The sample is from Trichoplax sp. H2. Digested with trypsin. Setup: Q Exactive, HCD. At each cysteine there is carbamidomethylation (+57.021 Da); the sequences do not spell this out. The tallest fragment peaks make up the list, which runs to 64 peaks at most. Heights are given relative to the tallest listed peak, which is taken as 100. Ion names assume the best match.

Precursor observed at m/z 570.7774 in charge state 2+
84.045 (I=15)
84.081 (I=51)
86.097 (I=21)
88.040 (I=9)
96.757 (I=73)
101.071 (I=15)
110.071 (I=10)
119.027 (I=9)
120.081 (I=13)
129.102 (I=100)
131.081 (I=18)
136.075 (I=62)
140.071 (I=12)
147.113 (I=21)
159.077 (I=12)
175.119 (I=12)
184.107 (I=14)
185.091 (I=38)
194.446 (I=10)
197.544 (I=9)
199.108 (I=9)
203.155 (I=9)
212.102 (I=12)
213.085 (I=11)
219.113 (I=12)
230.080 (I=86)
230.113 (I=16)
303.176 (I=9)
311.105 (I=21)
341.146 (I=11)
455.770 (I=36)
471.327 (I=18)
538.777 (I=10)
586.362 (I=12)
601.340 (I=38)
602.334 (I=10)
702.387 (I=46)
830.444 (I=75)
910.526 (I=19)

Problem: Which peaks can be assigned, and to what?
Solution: [(84.05, "Q-NH3 immonium"), (86.10, "L/I immonium"), (101.07, "Q immonium"), (136.08, "Y immonium"), (175.12, "y1"), (303.18, "y2"), (311.11, "b2"), (538.78, "prec-CH4SO++"), (601.34, "y5"), (702.39, "y6"), (830.44, "y7")]

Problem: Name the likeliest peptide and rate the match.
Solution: YM(ox)QTGIQQR (secure)

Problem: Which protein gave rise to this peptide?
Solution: Ubiquitin carboxyl-terminal hydrolase (TRIADDRAFT_50530, B3S1G1, Trichoplax adhaerens), residues 266 to 274.

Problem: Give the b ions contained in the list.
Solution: b2.